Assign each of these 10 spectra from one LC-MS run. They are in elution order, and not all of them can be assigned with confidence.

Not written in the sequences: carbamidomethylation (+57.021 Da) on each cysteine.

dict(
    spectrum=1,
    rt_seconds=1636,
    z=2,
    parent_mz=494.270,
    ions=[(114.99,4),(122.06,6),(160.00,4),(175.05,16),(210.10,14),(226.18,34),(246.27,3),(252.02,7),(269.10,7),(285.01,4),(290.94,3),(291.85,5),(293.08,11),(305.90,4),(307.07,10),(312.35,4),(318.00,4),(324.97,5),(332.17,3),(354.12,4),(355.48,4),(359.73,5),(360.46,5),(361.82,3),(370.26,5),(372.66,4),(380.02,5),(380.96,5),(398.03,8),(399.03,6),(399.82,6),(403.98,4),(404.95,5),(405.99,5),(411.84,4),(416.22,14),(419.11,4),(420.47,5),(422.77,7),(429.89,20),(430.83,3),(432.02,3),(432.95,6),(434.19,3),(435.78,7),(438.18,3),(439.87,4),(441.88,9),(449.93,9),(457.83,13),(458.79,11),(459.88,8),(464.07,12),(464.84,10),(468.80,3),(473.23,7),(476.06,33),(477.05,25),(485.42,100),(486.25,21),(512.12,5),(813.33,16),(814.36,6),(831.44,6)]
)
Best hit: [Acetyl]-MADVAVLAR (likely, 65%)
Neutral mass: 986.525 Da
Peak annotations: 485.42 precursor-H2O²⁺, 175.05 y1, 813.33 b8, 332.17 a3, 246.27 y2

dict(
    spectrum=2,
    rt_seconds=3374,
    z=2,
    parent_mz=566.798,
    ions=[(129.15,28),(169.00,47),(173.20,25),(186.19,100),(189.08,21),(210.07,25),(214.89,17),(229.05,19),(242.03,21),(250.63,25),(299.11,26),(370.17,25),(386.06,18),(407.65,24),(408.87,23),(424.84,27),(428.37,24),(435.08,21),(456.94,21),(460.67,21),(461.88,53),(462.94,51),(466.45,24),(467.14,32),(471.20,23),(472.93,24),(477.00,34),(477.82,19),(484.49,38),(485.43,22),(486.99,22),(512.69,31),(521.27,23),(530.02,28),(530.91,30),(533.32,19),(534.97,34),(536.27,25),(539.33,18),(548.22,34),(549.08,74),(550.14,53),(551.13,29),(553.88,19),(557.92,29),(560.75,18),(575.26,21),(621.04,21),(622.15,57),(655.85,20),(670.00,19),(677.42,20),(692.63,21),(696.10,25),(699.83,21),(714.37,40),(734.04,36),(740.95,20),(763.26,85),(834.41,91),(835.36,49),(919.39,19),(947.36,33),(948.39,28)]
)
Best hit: ANIAAITESDK (likely, 75%)
Neutral mass: 1131.581 Da
Peak annotations: 186.19 b2, 834.41 y8, 763.26 y7, 835.36 y8+i, 169.00 b2-NH3, 947.36 y9, 557.92 precursor-H2O²⁺, 129.15 y1-H2O, 299.11 b3, 370.17 b4, 536.27 b6-H2O

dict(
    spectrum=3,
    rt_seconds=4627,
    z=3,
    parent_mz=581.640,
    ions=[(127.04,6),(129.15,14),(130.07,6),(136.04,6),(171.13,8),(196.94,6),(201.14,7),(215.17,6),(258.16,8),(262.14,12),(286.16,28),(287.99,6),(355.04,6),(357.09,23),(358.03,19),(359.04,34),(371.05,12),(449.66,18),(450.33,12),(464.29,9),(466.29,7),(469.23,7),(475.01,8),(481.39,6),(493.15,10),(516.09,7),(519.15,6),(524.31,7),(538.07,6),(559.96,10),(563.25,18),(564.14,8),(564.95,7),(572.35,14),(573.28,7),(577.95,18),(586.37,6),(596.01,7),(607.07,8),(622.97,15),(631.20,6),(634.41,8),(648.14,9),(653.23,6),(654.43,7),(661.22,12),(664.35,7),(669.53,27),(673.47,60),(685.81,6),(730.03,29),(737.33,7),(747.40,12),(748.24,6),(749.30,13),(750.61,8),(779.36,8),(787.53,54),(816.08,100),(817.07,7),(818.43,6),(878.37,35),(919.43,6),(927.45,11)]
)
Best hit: no reliable match
Neutral mass: 1741.898 Da

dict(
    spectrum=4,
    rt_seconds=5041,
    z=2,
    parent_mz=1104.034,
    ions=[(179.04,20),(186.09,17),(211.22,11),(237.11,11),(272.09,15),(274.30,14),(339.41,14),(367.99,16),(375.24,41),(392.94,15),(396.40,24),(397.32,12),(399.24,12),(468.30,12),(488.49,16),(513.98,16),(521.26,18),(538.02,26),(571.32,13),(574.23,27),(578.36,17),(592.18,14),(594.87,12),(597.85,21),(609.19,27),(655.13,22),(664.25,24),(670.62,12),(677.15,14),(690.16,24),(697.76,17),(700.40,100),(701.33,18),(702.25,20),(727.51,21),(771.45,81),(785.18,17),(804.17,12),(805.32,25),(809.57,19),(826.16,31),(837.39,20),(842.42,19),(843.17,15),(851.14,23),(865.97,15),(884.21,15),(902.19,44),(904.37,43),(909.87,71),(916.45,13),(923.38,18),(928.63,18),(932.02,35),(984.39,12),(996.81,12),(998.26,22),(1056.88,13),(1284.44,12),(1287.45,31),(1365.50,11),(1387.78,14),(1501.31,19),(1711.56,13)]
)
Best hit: SCESGAAGTVSGTSLAAPDITVR (probable, 90%)
Mods: only the fixed ones | Matched intensity: 29% | Neutral mass: 2206.053 Da | Order not shown by the fragments: S1-E3, S4-G5, A7-V10, S11-L15, P18-I20, V22-R23
Peak annotations: 700.40 y6, 771.45 y7, 375.24 y3, 1287.45 y13, 574.23 b6-H2O, 702.25 b8-H2O, 842.42 y8, 701.33 y6+i, 521.26 b5, 274.30 y2, 592.18 b6, 916.45 y20²⁺, 1365.50 b15

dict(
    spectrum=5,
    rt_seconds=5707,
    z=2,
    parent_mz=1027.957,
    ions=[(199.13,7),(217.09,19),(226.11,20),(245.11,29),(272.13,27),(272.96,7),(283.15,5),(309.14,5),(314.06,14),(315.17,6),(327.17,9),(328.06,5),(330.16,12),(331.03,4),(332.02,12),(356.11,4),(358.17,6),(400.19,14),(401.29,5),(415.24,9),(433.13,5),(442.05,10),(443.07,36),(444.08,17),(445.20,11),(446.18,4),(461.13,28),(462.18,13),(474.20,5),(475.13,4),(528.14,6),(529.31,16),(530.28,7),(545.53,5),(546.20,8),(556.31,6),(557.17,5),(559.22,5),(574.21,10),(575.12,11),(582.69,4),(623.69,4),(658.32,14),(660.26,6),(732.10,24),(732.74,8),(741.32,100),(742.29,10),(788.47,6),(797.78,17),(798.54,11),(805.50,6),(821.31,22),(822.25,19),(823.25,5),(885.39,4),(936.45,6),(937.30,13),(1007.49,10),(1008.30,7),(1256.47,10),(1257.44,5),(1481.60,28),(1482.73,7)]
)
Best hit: unassigned
Neutral mass: 2053.899 Da

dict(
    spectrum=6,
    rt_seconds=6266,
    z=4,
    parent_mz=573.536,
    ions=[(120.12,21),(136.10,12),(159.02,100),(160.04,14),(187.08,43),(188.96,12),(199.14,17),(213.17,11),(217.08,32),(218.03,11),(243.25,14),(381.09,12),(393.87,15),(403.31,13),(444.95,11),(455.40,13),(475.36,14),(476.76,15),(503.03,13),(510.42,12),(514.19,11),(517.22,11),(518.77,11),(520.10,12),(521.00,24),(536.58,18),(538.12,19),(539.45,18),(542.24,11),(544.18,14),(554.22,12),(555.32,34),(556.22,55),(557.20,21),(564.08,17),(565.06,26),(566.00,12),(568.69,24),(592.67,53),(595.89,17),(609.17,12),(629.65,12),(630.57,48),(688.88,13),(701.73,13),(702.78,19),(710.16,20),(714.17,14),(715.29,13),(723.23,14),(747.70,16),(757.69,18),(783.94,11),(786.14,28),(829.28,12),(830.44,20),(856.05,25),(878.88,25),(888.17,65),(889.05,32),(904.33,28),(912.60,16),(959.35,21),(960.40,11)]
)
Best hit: not identified
Neutral mass: 2290.115 Da

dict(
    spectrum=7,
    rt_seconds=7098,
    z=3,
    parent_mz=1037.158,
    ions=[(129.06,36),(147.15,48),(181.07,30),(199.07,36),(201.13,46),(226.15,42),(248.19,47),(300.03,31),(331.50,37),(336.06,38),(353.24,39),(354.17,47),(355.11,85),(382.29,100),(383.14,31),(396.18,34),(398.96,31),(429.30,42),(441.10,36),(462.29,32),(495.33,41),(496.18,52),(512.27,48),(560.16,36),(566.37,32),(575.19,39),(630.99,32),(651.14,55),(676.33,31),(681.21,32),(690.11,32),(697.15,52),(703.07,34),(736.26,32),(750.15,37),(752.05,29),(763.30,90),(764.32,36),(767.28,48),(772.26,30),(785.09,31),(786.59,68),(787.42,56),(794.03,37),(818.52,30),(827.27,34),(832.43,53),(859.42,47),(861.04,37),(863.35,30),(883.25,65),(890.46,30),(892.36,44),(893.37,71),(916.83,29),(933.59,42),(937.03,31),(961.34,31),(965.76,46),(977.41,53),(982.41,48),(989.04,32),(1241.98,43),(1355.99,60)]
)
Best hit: unknown
Neutral mass: 3108.452 Da

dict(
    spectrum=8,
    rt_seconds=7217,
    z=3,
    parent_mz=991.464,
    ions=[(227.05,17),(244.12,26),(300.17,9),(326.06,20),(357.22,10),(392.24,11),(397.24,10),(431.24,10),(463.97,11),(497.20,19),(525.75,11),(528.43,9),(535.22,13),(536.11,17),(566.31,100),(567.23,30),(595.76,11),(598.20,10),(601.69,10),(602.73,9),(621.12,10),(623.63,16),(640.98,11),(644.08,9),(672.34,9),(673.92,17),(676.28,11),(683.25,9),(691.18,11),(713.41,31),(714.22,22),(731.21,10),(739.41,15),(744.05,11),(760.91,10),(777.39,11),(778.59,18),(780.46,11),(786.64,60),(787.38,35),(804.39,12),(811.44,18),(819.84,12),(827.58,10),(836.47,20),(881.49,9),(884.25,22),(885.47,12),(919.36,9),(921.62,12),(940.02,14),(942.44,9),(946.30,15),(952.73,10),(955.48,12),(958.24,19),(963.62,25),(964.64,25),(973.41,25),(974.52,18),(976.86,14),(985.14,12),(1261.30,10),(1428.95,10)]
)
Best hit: no reliable match
Neutral mass: 2971.370 Da

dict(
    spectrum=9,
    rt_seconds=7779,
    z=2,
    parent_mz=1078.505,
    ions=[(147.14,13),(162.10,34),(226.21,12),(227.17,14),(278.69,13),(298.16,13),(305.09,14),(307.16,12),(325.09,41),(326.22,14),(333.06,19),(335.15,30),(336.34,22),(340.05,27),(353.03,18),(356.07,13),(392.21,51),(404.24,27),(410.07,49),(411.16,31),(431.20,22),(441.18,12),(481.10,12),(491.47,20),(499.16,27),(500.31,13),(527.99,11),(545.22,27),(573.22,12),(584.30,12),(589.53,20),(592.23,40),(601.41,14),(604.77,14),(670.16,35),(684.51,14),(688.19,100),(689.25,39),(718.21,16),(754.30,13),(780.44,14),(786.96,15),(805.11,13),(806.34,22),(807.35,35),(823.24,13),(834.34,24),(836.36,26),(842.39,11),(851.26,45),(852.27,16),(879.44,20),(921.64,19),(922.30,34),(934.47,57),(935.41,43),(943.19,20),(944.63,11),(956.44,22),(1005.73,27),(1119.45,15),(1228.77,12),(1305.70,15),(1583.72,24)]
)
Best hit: no confident match
Neutral mass: 2154.995 Da

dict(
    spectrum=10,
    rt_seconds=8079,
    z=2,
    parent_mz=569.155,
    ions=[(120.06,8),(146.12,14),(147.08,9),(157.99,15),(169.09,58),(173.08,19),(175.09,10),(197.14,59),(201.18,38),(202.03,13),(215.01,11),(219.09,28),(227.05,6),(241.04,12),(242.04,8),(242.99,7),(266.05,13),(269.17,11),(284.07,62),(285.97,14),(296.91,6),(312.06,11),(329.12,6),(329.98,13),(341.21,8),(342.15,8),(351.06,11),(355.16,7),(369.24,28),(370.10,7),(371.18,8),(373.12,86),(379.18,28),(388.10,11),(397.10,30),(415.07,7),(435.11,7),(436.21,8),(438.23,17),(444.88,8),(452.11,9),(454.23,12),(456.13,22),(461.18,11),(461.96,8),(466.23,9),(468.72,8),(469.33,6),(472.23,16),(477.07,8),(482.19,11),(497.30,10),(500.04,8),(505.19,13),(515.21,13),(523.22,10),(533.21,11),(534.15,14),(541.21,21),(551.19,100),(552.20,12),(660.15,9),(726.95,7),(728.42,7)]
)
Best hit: none found
Neutral mass: 1136.295 Da

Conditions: The sample analysed here came from Mus musculus. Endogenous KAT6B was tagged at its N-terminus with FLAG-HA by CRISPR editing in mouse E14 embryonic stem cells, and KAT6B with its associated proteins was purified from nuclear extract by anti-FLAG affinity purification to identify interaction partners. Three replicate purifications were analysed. Recorded for this sample: strain: E14 embryonic stem cells; material: nuclear extract; genotype: endogenous N-terminal FLAG-HA-tagged Kat6b; treatment: FLAG affinity purification, bait KAT6B; extract: anti-FLAG pull-down eluate, in-gel trypsin digest. Proteolytic enzyme: trypsin. The spectra come from Orbitrap Fusion Lumos, and fragmentation was by HCD. MS2 resolution: low (0.5 m/z tolerance).